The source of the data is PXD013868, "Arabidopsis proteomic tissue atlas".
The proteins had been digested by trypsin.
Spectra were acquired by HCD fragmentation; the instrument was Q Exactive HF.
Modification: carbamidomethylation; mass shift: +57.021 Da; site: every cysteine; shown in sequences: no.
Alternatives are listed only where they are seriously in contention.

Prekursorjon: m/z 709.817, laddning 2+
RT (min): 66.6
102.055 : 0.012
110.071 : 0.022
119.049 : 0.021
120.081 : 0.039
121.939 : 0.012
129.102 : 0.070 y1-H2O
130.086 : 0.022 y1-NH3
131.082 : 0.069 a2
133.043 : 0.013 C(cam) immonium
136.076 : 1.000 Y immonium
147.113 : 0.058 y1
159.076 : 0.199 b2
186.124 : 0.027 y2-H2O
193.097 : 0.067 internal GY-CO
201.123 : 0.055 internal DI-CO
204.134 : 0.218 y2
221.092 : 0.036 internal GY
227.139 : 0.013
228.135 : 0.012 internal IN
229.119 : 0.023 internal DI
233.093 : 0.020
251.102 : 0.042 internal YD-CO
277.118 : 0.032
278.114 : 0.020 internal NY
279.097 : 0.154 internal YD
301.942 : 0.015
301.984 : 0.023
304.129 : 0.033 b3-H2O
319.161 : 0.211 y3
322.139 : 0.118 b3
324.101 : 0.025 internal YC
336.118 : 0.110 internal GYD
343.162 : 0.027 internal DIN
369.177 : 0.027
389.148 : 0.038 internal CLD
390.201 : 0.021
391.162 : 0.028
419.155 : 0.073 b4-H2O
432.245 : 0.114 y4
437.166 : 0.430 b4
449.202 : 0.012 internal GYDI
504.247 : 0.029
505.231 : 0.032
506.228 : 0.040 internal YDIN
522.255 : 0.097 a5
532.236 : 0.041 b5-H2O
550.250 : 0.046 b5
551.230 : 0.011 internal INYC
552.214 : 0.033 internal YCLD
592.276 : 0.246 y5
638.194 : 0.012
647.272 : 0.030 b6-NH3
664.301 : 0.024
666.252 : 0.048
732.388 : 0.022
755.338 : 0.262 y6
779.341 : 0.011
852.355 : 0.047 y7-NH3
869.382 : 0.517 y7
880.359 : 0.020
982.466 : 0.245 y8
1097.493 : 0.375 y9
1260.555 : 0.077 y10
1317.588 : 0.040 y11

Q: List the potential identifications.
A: TGYDINYCLDGK
Match confidence: confident, 99%

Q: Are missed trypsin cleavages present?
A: It has none.

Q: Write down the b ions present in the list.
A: b2, b3, b4 and b5.